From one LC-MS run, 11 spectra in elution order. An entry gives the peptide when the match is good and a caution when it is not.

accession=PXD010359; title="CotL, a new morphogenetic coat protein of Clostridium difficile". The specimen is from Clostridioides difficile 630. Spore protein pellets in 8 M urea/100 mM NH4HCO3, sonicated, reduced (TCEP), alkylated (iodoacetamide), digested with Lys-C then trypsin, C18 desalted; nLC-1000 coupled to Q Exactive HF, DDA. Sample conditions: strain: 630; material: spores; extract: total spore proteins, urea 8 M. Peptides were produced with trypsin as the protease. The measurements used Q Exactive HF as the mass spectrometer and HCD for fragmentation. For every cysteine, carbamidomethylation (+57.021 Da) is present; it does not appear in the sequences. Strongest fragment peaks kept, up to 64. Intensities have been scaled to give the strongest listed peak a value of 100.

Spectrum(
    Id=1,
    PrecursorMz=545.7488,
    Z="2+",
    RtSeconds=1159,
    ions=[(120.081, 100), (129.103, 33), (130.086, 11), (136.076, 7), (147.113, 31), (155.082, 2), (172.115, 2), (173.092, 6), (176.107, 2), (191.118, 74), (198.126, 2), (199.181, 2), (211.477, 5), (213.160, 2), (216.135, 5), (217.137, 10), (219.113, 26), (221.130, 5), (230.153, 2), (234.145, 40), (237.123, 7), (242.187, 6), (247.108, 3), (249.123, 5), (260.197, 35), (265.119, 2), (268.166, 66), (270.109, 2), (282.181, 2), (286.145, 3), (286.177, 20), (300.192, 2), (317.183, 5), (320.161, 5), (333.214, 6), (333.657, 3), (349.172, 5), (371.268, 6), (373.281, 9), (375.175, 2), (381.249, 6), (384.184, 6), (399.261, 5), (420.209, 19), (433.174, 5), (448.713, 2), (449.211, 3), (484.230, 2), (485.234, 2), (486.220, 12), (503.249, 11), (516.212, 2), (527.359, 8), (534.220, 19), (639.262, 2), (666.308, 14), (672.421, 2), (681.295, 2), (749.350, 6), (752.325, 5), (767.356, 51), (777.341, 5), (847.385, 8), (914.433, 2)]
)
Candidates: no peptide assigned

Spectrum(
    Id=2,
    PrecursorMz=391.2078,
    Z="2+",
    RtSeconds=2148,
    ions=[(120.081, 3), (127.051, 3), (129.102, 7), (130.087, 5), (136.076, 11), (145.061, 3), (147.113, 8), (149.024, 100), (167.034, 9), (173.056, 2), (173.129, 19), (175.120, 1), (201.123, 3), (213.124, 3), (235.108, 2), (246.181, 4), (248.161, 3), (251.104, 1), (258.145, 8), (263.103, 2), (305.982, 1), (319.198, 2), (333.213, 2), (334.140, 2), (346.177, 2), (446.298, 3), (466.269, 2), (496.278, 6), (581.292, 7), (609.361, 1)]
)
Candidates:
1. DGYSLVK - moderate
2. SLDFATK - very low
Different peptides fit this precursor.
Marked peaks under the best match:
- y1-H2O, 129.102
- y1-NH3, 130.087
- immonium Y, 136.076
- a2, 145.061
- y1, 147.113
- b2, 173.056
- y2, 246.181
- y4, 446.298
- y5, 609.361

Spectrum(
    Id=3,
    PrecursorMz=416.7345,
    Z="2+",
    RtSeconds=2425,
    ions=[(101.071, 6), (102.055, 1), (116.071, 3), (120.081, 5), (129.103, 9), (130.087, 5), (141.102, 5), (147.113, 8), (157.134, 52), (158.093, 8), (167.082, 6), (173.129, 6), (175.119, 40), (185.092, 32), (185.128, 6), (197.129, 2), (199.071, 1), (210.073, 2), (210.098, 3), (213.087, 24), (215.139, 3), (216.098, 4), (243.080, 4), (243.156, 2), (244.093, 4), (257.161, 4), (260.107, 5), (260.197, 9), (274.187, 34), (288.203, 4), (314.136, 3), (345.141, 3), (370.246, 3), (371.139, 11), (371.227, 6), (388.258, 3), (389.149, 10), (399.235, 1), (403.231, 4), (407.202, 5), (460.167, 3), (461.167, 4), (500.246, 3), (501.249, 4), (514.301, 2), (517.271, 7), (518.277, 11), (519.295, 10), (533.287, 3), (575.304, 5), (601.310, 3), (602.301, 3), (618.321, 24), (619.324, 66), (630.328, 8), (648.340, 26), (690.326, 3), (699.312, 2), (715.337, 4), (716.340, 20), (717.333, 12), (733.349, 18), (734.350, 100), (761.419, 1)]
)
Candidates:
1. AIEMQLK - very high
Formula: C36H65N9O11S
Share of listed intensity explained: 22%
Order not shown by the fragments: none
Marked peaks:
- immonium Q, 101.071
- immonium E, 102.055
- y1-H2O, 129.103
- y1-NH3, 130.087
- y1, 147.113
- a2, 157.134
- b2, 185.128
- y2, 260.197
- y3-H2O, 370.246
- y3-NH3, 371.227
- y3, 388.258
- y4, 519.295
- y5-H2O, 630.328
- y5, 648.340
- y6, 761.419

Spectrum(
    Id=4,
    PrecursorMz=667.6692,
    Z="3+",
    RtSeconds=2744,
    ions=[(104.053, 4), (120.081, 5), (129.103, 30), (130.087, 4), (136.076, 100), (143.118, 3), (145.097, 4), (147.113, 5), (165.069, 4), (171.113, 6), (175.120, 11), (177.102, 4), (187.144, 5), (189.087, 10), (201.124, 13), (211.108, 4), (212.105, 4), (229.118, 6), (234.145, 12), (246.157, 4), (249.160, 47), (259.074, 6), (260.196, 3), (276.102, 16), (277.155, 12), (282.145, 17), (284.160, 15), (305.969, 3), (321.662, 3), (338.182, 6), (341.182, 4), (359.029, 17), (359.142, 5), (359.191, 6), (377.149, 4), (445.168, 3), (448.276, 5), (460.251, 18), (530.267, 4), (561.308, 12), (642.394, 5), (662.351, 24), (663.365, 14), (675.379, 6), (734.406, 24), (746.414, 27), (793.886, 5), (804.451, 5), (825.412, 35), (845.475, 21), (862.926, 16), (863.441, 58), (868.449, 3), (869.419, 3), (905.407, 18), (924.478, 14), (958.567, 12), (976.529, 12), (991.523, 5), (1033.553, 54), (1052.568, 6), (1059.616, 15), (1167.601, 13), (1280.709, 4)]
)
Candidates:
1. YLSNENIDKVYTTPSTR - very high
Formula: C87H137N23O31
Share of listed intensity explained: 36%
Order not shown by the fragments: Y1-L2, S3-I7, P14-T16
Marked peaks:
- immonium Y, 136.076
- y1, 175.120
- a2, 249.160
- b2, 277.155
- internal SNEN, 445.168
- y4, 460.251
- y6, 662.351
- y7, 825.412
- y15^2+, 862.926
- y8, 924.478
- y9, 1052.568
- y10, 1167.601
Further peaks fit a co-eluting peptide: M[Oxidation]QTLVANSSVIR (2+, m/z 667.86): b2 276.102, b3 377.149, y6 675.379, y7 746.414, y9 958.567, y10 1059.616

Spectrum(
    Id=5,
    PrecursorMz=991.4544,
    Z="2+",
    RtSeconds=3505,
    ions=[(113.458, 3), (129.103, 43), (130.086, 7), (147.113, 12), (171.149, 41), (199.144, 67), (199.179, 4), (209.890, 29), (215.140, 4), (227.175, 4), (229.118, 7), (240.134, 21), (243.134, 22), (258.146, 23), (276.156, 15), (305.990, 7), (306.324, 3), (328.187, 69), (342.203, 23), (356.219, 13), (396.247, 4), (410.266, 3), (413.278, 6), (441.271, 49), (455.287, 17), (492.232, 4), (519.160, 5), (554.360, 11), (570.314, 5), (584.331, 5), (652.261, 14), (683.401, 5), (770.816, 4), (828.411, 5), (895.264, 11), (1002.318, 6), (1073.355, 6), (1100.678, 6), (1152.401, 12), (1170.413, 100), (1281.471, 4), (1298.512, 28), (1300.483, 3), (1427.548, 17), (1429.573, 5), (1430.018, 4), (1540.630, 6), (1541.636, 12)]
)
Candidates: unknown

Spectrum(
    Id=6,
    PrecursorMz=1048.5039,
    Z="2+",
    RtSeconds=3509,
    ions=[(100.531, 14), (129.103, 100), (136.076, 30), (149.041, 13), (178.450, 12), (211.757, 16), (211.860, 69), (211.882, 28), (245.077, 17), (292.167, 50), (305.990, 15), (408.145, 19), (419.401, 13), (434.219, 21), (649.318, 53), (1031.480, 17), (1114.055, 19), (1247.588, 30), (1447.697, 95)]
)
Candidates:
1. DEYKISLEEQENAIESAK - high
Formula: C89H142N22O36
Share of listed intensity explained: 66%
Order not shown by the fragments: D1-E2, K4-I5, S6-L7, E8-I14, E15-K18
Marked peaks:
- y1-H2O, 129.103
- immonium Y, 136.076
- b2, 245.077
- internal YK, 292.167
- b3, 408.145
- y4, 434.219
- b5, 649.318
- y11, 1247.588
- y13, 1447.697

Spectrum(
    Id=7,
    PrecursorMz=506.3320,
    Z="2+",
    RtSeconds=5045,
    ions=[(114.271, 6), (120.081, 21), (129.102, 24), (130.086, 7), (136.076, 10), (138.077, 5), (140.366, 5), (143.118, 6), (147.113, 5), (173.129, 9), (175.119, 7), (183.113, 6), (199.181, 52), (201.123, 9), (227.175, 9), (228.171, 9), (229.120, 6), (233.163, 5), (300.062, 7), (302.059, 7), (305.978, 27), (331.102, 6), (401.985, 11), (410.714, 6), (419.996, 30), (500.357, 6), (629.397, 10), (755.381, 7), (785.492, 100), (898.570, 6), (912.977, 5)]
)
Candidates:
1. IIGVEVLLR - high
Formula: C47H86N12O12
Share of listed intensity explained: 48%
Order not shown by the fragments: G3-V4, V6-L8
Marked peaks:
- y1, 175.119
- a2, 199.181
- internal VE-CO, 201.123
- b2, 227.175
- internal VE, 229.120
- y4, 500.357
- y5, 629.397
- y7, 785.492
- y8, 898.570

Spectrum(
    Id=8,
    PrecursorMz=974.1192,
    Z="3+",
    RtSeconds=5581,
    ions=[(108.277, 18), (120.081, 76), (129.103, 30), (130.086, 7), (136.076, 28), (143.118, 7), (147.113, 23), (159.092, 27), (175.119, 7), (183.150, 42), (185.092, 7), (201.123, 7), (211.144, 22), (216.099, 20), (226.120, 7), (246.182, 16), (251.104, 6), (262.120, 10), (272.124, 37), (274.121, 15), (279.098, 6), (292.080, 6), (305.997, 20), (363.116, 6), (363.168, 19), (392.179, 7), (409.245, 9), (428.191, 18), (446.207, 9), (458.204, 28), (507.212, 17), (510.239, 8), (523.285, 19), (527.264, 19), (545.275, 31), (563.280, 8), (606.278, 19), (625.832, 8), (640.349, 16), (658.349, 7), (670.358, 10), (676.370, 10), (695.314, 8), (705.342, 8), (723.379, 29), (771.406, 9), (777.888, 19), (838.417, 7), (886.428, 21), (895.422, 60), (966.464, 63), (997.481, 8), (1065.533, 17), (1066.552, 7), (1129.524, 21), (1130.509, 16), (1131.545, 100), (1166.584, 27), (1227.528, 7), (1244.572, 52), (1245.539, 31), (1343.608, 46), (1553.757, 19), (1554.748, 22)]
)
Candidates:
1. GGFTTVICMANTNPIVDNEDTFNYVK - very high
Formula: C127H194N32O43S2
Share of listed intensity explained: 36%
Order not shown by the fragments: G1-F3, T5-V6, C8-N13, P14-I15, V16-D17, N18-E19
Marked peaks:
- immonium F, 120.081
- y1-H2O, 129.103
- y1-NH3, 130.086
- immonium Y, 136.076
- y1, 147.113
- y2, 246.182
- b3, 262.120
- internal CMA, 363.116
- b4, 363.168
- y3, 409.245
- b5-H2O, 446.207
- y4, 523.285
- b6-H2O, 545.275
- b6, 563.280
- b7-H2O, 658.349
- y5, 670.358
- b7, 676.370
- y6, 771.406
- y7, 886.428
- y8-H2O, 997.481
- y9, 1129.524
- y10-NH3, 1227.528
- y11, 1343.608
- y13, 1553.757
- y13 13C, 1554.748

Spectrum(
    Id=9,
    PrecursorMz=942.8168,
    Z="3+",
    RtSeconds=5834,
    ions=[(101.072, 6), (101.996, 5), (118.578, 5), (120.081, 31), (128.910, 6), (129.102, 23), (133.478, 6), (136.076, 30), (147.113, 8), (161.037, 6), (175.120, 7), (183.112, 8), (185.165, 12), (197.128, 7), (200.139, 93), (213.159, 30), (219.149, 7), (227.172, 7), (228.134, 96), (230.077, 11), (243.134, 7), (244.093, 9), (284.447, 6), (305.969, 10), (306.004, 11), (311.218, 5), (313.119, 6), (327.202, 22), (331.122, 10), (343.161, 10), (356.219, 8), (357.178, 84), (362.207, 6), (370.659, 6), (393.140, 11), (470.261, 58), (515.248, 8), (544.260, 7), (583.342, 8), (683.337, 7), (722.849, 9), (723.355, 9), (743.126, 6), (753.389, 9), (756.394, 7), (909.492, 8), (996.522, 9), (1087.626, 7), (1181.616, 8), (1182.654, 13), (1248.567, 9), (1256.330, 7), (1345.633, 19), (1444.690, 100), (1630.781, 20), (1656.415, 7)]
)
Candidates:
1. NIELIASENIVSVPVMETMGSHLTNK - high
Formula: C121H204N32O41S2
Share of listed intensity explained: 67%
Order not shown by the fragments: N1-I2, A6-V11, S12-V13, P14-V15, M16-M19, G20-L23, T24-N25
Marked peaks:
- y1-H2O, 129.102
- y1, 147.113
- internal IV-CO, 185.165
- internal VP, 197.128
- a2, 200.139
- internal IV, 213.159
- b2, 228.134
- internal IE, 243.134
- internal EN, 244.093
- internal NIV, 327.202
- internal SEN, 331.122
- internal IEL, 356.219
- b3, 357.178
- y3, 362.207
- b4, 470.261
- b5, 583.342
- y13^2+, 722.849
- y13^2+ 13C, 723.355
- y7, 756.394
- y11, 1248.567
- y13, 1444.690
- y15, 1630.781

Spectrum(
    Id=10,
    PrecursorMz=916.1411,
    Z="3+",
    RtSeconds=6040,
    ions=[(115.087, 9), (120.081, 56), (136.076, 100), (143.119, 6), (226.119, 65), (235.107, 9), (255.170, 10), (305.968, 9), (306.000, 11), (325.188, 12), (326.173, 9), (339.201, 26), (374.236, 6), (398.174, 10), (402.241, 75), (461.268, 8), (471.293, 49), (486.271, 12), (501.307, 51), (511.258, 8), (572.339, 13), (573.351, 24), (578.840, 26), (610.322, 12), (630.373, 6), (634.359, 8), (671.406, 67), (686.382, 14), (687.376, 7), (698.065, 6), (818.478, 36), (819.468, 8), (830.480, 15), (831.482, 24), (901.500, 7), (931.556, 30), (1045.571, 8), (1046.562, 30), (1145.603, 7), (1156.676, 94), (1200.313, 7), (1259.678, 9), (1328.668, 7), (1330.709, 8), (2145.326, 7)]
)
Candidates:
1. YAYLVCSQTLEYVPQIFPINSLK - high
Formula: C129H196N28O36S
Share of listed intensity explained: 61%
Order not shown by the fragments: Y1-A2, C6-V13, P14-Q15, P18-I19, N20-K23
Marked peaks:
- immonium F, 120.081
- immonium Y, 136.076
- internal PQ, 226.119
- b2, 235.107
- internal VPQ, 325.188
- internal PQI, 339.201
- b3, 398.174
- y4, 461.268
- internal IFPI, 471.293
- internal PQIF, 486.271
- b4, 511.258
- y10^2+, 578.840
- b5, 610.322
- y6, 671.406
- y7, 818.478
- y8, 931.556
- y10, 1156.676

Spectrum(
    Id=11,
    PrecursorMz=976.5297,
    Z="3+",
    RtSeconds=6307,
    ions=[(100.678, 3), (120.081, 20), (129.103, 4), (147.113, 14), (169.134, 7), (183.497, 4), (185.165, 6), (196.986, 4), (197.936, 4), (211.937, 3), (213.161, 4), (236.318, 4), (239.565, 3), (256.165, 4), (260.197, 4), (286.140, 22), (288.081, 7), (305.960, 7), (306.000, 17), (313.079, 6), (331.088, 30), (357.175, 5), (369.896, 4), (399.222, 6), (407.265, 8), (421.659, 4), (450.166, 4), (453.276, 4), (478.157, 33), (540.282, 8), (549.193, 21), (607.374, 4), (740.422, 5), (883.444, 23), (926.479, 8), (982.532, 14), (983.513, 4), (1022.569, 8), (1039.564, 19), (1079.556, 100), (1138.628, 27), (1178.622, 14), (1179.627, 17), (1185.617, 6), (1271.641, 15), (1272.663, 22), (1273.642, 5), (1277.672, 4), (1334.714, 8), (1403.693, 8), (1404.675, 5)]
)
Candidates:
1. LVGEVLEELGVLGDAVGVVPVGCSVLGYK - high
Formula: C132H219N31O41S
Share of listed intensity explained: 52%
Order not shown by the fragments: L1-V2, G3-E4, V5-E7, E8-L9, L12-V16, P20-V21, G22-Y28
Marked peaks:
- y1-H2O, 129.103
- y1, 147.113
- a2, 185.165
- b2, 213.161
- internal VGV, 256.165
- internal VGE, 286.140
- internal LGDA, 357.175
- b4, 399.222
- y10^2+, 540.282
- b7, 740.422
- y8, 883.444
- b9, 982.532
- b10, 1039.564
- y10, 1079.556
- b11, 1138.628
- y11, 1178.622
- y11 13C, 1179.627
- y12, 1277.672
- y13, 1334.714